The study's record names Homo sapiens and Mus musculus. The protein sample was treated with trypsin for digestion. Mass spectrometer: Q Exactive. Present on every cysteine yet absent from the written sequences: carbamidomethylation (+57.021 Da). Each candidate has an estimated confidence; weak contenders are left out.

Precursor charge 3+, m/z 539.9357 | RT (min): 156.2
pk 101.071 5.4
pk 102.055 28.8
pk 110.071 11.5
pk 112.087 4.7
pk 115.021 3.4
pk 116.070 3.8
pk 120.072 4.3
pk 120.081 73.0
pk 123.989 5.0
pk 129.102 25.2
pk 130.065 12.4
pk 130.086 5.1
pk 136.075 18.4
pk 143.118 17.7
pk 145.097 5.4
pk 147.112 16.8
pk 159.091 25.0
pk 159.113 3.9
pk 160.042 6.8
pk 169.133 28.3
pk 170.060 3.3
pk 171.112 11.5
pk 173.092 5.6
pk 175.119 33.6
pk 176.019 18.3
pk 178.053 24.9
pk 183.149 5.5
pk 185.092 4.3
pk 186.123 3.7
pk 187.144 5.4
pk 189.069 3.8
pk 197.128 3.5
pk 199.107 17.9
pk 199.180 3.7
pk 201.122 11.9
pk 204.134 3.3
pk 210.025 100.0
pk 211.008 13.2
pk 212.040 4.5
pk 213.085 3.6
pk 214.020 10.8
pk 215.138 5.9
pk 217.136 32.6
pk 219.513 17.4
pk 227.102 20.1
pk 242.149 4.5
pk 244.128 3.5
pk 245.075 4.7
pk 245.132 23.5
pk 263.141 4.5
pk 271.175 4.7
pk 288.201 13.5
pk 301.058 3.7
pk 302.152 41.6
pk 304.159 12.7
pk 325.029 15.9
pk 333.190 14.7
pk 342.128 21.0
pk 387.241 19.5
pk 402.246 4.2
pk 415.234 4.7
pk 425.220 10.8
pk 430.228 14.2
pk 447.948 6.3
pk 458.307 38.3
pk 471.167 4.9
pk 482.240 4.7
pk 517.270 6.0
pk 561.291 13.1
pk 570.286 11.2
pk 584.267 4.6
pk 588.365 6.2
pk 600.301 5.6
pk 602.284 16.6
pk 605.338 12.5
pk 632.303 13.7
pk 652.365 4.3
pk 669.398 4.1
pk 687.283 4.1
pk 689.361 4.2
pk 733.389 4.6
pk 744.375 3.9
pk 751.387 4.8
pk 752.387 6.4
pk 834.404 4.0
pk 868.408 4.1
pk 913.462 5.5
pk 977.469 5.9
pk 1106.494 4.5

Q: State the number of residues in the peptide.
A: Length: 14 residues.

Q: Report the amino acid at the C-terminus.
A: It is arginine (R).

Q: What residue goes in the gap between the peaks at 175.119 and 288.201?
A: gap=113.082; residue=leucine or isoleucine (L/I); residue mass=113.084

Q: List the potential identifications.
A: IMGIPEDEQM[Oxidation]GLLR
Estimated confidence: secure

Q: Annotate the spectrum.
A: y1 (175.119), y2 (288.201), y4 (458.307), y5 (605.338), y6 (733.389), y8 (977.469), y9 (1106.494), y10++ (602.284), b2 (245.132), b3 (302.152), b4 (415.234), y2-NH3 (271.175), y6-CH4SO (669.398), y10-CH4SO++ (570.286), a2 (217.136), a4 (387.241), int PED (342.128), int PEDE (471.167), immonium Q (101.071), immonium E (102.055), immonium R-NH3 (112.087)

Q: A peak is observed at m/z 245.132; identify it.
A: m/z 245.132, ion b2, the first 2 residues (IM), charge 1+.

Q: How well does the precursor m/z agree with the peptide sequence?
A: With a calculated m/z of 539.9373, the error comes to -3.1 ppm.